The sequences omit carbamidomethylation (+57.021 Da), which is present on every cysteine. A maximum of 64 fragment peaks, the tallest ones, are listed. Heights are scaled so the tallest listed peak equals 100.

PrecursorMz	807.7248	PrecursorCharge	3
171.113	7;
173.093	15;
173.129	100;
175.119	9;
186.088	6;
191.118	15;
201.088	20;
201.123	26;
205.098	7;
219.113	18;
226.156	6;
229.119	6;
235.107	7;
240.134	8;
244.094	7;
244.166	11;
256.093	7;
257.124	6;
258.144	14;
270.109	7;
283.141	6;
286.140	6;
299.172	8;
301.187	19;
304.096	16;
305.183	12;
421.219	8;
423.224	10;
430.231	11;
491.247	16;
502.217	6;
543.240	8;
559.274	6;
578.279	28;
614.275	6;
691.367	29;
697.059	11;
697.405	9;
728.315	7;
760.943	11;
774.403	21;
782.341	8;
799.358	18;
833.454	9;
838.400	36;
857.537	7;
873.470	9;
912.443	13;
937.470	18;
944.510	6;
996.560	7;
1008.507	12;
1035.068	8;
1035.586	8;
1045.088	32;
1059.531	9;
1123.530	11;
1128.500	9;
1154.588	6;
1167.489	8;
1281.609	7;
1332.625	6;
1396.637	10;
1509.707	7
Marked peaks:
305.183 → y3
491.247 → y5
578.279 → y6
691.367 → y7
838.400 → y8
937.470 → y9
1008.507 → y10
1123.530 → y11
1281.609 → y13
1396.637 → y14
1509.707 → y15
201.088 → b2
543.240 → b6
614.275 → b7
728.315 → b8
799.358 → b9
912.443 → b10
201.123 → y2-NH3
774.403 → y8-CH4SO
873.470 → y9-CH4SO
944.510 → y10-CH4SO
1059.531 → y11-CH4SO
1332.625 → y14-CH4SO
782.341 → b9-NH3
173.093 → a2
240.134 → internal LSG-H2O
244.094 → internal AGD
257.124 → internal ANA
258.144 → internal LSG
286.140 → internal DVA
299.172 → internal NAI
Possible sequences:
1. AEAGDVANAIIDGTDAVM(+15.99)LSGESAK 0.99
PTMs: oxidation on M18
Chemical formula: C99H165N27O41S
Calculated mass: 2420.1377 Da
Precursor mass error: +6.1 ppm
Share of listed intensity explained: 50%
Measured neutral mass: 2420.153 Da
Order not fixed by the main ion series: A1-E2, A3-V6, G13-T14, G21-E22, S23-K25

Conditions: Digestion protease: trypsin. Which instrument and fragmentation? Q Exactive HF and HCD.